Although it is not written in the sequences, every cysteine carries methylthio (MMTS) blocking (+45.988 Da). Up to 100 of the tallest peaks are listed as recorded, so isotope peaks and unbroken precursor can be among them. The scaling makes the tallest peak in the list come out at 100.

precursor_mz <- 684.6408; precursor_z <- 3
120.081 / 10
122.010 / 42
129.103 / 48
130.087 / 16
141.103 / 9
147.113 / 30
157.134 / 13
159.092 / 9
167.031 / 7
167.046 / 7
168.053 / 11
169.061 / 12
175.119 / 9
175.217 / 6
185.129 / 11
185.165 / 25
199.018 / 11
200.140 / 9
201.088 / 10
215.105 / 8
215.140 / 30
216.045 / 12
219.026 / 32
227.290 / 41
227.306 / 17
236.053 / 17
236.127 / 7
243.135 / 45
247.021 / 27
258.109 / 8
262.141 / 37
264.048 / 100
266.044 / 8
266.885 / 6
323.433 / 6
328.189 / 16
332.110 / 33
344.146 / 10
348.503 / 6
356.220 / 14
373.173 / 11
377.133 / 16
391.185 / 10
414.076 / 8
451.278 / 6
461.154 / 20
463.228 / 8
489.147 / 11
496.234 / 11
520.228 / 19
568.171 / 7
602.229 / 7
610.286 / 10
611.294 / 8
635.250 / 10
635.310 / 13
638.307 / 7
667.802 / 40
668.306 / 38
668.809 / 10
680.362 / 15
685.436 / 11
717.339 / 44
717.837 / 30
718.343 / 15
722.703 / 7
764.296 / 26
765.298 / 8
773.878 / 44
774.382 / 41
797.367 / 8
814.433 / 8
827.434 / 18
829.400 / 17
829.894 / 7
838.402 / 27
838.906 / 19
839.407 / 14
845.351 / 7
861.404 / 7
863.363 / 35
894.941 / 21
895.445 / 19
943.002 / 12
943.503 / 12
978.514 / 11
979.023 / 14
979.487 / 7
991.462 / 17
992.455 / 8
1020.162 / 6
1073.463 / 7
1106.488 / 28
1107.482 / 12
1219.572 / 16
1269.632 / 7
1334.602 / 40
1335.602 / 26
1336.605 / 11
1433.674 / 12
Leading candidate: CNLELVDLDKVEDEEDK
Match confidence: 99%
PTMs: only the fixed ones
Molecular formula: C84H138N20O35S2
Theoretical neutral mass: 2050.9075 Da
Share of listed intensity explained: 67%
Cleavages seen: 15 of 16
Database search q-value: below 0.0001
Order taken from the database: C1-N2
Annotated peaks: a1+ = 122.010, y1-H2O+ = 129.103, y1-NH3+ = 130.087, y1+ = 147.113, int. VD = 215.105, int. LE-CO = 215.140, a2+ = 236.053, int. LE = 243.135, b2-NH3+ = 247.021, y2+ = 262.141, b2+ = 264.048, int. LVD = 328.189, int. DLD = 344.146, int. LEL = 356.220, y3-H2O+ = 373.173, b3+ = 377.133, y3+ = 391.185, b4-NH3+ = 489.147, y8++ = 496.234, y4+ = 520.228, b5-NH3+ = 602.229, y10++ = 610.286, y5+ = 635.250, y11++ = 667.802, y11++ M+1 = 668.306, y11++ M+2 = 668.809, y12++ = 717.339, y12++ M+1 = 717.837, y12++ M+2 = 718.343, y6+ = 764.296, y6+ M+1 = 765.298, y13++ = 773.878, y13++ M+1 = 774.382, y14-H2O++ = 829.400, y14-H2O++ M+1 = 829.894, y14++ = 838.402, y14++ M+1 = 838.906, y14++ M+2 = 839.407, y7-H2O+ = 845.351, y7+ = 863.363, y15++ = 894.941, y15++ M+1 = 895.445, y8+ = 991.462, y9+ = 1106.488, y9+ M+1 = 1107.482, y10+ = 1219.572, y11+ = 1334.602, y11+ M+1 = 1335.602, y11+ M+2 = 1336.605, y12+ = 1433.674

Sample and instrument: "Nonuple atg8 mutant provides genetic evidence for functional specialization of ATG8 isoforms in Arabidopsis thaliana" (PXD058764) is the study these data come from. In terms of species, the sample is from Arabidopsis thaliana. Sample conditions: strain: Col-0; material: seedlings, 7-day-old; extract: streptavidin pull-down of biotinylated proteins, on-bead trypsin digest. Digest: trypsin. Which instrument and fragmentation? Orbitrap Exploris 480 and HCD.